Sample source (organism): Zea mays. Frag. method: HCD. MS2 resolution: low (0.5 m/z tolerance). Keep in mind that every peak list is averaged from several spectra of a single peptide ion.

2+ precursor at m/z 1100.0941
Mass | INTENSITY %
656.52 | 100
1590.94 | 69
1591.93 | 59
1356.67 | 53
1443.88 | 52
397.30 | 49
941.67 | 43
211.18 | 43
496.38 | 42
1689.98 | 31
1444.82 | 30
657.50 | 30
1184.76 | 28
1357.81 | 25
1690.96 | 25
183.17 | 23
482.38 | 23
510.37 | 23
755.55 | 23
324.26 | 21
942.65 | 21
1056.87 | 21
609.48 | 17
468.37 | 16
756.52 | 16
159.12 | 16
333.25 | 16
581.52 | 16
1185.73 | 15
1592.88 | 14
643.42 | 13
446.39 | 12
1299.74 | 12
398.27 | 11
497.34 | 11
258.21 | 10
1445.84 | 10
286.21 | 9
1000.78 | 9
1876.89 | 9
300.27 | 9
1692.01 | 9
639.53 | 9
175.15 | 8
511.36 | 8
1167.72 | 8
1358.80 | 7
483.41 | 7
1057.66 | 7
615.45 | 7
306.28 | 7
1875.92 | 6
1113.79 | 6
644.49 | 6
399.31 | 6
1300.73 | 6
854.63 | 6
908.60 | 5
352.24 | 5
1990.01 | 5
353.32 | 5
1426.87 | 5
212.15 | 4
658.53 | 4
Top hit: IPLWVFSGDQDSVVPLLGTR
Confidence in the match: confident, 99%
Not ruled out: none close
Mods: none; Order not shown by the fragments: I1-P2, P15-L16, G18-T19
Peak annotations:
mz,ion
159.12,imm W
175.15,y1
183.17,a2
211.18,b2
258.21,y2-H2O
306.28,b3-H2O
324.26,b3
333.25,y3
446.39,y4
482.38,a4
510.37,b4
511.36,b4 isotope
581.52,a5
609.48,b5
639.53,y6-NH3
656.52,y6
657.50,y6 isotope
755.55,y7
756.52,b6
854.63,y8
941.67,y9
942.65,y9 isotope
1056.87,y10
1167.72,y11-NH3
1184.76,y11
1185.73,y11 isotope
1299.74,y12
1300.73,y12 isotope
1356.67,y13
1357.81,y13 isotope
1443.88,y14
1590.94,y15
1591.93,y15 isotope
1689.98,y16
1690.96,y16 isotope
1875.92,y17
1876.89,y17 isotope